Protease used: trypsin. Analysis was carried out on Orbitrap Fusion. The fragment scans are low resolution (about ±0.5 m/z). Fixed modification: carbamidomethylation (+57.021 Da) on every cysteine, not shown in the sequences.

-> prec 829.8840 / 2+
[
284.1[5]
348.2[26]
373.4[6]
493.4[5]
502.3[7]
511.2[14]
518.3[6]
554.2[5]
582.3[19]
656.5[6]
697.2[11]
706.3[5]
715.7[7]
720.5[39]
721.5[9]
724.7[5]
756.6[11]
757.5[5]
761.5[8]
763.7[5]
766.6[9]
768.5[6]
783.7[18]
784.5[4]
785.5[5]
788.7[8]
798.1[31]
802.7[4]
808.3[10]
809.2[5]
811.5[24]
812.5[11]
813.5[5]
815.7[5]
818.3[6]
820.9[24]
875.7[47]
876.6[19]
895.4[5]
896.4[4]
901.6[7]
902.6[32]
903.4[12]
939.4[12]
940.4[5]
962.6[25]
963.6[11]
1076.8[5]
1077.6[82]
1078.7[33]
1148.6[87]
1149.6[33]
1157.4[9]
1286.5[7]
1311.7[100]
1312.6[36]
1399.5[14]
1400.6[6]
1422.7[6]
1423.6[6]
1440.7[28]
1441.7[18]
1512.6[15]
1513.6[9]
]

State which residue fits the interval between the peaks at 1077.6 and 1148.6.
Here the gap is 71.0, a match for alanine (A) with its residue mass of 71.0.

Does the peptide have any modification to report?
Yes, the peptide carries oxidation on M1 and dioxidation on W9.

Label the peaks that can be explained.
373.4 is y3 +LLK; 502.3 is y4 +E; 720.5 is y5 +W[Dioxidation]; 962.6 is y7 +EL; 1077.6 is y8 +D; 1148.6 is y9 +A; 1311.7 is y10 +Y; 656.5 is y10²⁺; 1440.7 is y11 +E; 756.6 is y12²⁺ +A; 348.2 is b3 +M[Oxidation]AE; 511.2 is b4 +Y; 582.3 is b5 +A; 697.2 is b6 +D; 939.4 is b8 +EL; 1157.4 is b9 +W[Dioxidation]; 1286.5 is b10 +E; 1399.5 is b11 +L; 1512.6 is b12 +L; 1422.7 is y11-H2O; 1423.6 is y11-NH3; 808.3 is b7-H2O; 554.2 is a5; 820.9 is precursor-H2O²⁺; 721.5 is y5 iso1; 809.2 is b7-H2O iso1; 940.4 is b8 iso1; 963.6 is y7 iso1; 1078.7 is y8 iso1; 1149.6 is y9 iso1; 1312.6 is y10 iso1; 1400.6 is b11 iso1; 1441.7 is y11 iso1; 1513.6 is b12 iso1

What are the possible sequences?
M[Oxidation]AEYADELW[Dioxidation]ELLK [probable, 90%]